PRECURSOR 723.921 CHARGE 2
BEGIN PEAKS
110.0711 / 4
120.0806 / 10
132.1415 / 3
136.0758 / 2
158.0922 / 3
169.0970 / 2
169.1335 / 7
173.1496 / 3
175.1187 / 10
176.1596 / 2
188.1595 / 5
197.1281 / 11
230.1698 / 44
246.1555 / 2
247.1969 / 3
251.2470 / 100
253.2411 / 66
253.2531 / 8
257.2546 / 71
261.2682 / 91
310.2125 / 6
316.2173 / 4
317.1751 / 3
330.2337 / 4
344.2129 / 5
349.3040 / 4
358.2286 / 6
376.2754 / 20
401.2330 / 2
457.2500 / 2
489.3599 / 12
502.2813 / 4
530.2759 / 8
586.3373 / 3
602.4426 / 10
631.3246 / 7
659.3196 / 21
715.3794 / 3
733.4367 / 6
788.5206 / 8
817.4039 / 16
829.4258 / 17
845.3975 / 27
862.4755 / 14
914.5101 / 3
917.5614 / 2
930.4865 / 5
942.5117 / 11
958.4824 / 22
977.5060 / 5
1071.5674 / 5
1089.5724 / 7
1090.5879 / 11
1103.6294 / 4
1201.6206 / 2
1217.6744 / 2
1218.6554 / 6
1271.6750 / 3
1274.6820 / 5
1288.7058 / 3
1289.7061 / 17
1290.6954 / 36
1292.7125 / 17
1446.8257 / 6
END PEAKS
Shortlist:
1. [TMT6plex]-NGEEWLIK[TMT6plex] (secure)
Molecular formula: C61[13C]8H109N13[15N]2O18
Theoretical neutral mass: 1445.8284 Da
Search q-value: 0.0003
Residues whose order the peaks leave open: none
Assigned peaks:
  376.2754 y_1
  489.3599 y_2
  602.4426 y_3
  788.5206 y_4
  917.5614 y_5
  1103.6294 y_7
  344.2129 b_1
  401.2330 b_2
  530.2759 b_3
  659.3196 b_4
  845.3975 b_5
  958.4824 b_6
  1071.5674 b_7
  316.2173 a_1
  502.2813 a_3
  631.3246 a_4
  817.4039 a_5
  930.4865 a_6
  1446.8257 parent
  230.1698 cleaved tag

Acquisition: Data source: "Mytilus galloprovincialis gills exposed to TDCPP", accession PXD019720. Taxonomy: Mytilus galloprovincialis. Conditions of this sample: run type: fraction series; material: gills; mixed conditions: control, solvent control (acetone) and TDCPP 10 µg/L at 7 and 28 days; extract: high pH reversed-phase peptide fraction; fraction: fraction 4. The digest was prepared with trypsin. Instrument: LTQ Orbitrap Elite.